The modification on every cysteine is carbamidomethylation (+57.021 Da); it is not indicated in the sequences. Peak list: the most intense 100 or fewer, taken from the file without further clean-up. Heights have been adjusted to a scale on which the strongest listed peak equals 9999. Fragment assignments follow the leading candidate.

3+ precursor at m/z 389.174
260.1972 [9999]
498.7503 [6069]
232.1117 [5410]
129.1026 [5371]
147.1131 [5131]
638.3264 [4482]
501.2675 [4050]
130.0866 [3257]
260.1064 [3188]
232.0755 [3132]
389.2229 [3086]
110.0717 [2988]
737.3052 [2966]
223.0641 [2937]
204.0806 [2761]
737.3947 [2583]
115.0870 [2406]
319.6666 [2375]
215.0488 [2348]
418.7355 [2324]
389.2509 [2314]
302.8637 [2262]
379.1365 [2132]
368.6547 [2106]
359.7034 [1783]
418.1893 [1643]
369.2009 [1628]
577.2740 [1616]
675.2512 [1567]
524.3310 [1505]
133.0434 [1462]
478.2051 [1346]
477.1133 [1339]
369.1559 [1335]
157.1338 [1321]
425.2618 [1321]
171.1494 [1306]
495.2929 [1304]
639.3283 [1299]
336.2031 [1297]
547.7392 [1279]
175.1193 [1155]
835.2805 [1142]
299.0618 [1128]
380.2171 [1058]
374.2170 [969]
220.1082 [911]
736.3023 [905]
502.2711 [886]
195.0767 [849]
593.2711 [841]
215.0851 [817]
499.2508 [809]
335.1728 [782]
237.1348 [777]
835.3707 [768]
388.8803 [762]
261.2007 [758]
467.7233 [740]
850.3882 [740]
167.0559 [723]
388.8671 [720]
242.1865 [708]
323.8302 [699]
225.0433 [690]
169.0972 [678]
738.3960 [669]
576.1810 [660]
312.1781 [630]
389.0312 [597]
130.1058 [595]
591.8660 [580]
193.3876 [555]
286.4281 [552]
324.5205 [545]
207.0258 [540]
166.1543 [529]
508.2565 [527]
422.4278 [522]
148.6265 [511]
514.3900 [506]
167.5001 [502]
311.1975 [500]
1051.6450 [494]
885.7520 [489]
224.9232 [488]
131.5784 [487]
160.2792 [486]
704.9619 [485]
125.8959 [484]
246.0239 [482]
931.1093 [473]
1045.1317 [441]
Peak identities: 260.20 y2; 498.75 y9-H3PO4++; 232.11 internal-CV-CO; 129.10 y1-H2O; 147.11 y1; 638.33 y6-H3PO4; 501.27 y5-H3PO4; 130.09 y1-NH3; 260.11 internal-CV; 232.08 b2; 110.07 H immonium; 204.08 a2; 737.39 y7-H3PO4; 319.67 y6-H3PO4++; 418.74 y8-H3PO4++; 368.65 y6++; 418.19 y7++; 369.20 y7-H3PO4++; 133.04 C(cam) immonium; 477.11 internal-HGS(ph)D; 369.16 y6++ 13C; 639.33 y6-H3PO4 13C; 336.20 internal-VVH; 547.74 y9++; 736.30 y6; 502.27 y5-H3PO4 13C; 499.25 y9-H3PO4++ 13C; 237.13 internal-VH; 835.37 y7; 261.20 y2 13C; 467.72 y8++; 242.19 y2-H2O; 738.40 y7-H3PO4 13C; 130.11 y1-H2O 13C
Putative peptide: ACVVHGS(ph)DLK 99%
Formula: C45H77N14O18PS | Share of listed intensity explained: 58% | Measured neutral mass: 1164.500 Da | Residues the ladder does not order: H5-D8

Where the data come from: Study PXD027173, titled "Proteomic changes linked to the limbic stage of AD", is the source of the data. The sample was prepared from Homo sapiens. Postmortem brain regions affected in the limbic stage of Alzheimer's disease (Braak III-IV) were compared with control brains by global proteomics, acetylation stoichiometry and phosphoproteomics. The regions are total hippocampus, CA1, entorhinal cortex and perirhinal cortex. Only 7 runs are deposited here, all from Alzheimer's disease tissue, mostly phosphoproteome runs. Conditions of this sample: material: brain tissue, entorhinal cortex; clinical group: Alzheimer's disease (Braak stage III-IV); extract: Fe(III)-IMAC phosphopeptide enrichment. Enzyme used for proteolysis: trypsin. Instrument = Q Exactive HF; fragmentation = HCD.